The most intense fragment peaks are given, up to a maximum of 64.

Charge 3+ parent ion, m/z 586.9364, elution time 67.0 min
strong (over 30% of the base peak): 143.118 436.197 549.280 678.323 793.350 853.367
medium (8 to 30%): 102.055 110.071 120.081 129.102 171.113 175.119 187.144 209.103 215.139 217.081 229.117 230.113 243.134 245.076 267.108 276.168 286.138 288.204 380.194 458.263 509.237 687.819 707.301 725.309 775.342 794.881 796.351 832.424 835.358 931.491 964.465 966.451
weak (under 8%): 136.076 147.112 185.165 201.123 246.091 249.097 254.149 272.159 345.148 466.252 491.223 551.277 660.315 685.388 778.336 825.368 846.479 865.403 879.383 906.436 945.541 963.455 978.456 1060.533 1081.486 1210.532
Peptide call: EHLETDAGLDEIC[Carbamidomethyl]TR (prob. 99%)
Modifications: carbamidomethylation on C13; Intensity explained: 70%; Cleavages seen: 12 of 14; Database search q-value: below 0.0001; Order not shown by the fragments: E1-H2, T5-D6
Fragment assignments:
175.119 y1+ +R
276.168 y2+ +T
436.197 y3+ +C[Carbamidomethyl]
549.280 y4+ +I
678.323 y5+ +E
793.350 y6+ +D
906.436 y7+ +L
963.455 y8+ +G
267.108 b2+ +EH
380.194 b3+ +L
509.237 b4+ +E
725.309 b6+ +TD
796.351 b7+ +A
853.367 b8+ +G
966.451 b9+ +L
1081.486 b10+ +D
1210.532 b11+ +E
660.315 y5-H2O+
775.342 y6-H2O+
249.097 b2-H2O+
491.223 b4-H2O+
707.301 b6-H2O+
778.336 b7-H2O+
835.358 b8-H2O+
102.055 a1+
825.368 a8+
143.118 internal-GL-CO
171.113 internal-GL
201.123 internal-LD-CO
217.081 internal-TD
229.117 internal-LD
245.076 internal-DE
286.138 internal-GLD
110.071 imm. H
Likely interfering peptide: IEVM[Oxidation]NIPVDK, charge 2, m/z 587.31; its peaks: y1+ 147.112, b2+ 243.134, y4+ 458.263, y6+ 685.388, y7+ 832.424, y8+ 931.491, y9+ 1060.533

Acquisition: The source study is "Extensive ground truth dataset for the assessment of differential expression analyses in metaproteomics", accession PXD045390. Enzyme: trypsin. Fragmentation was carried out by HCD, with Orbitrap Exploris 480 as the instrument.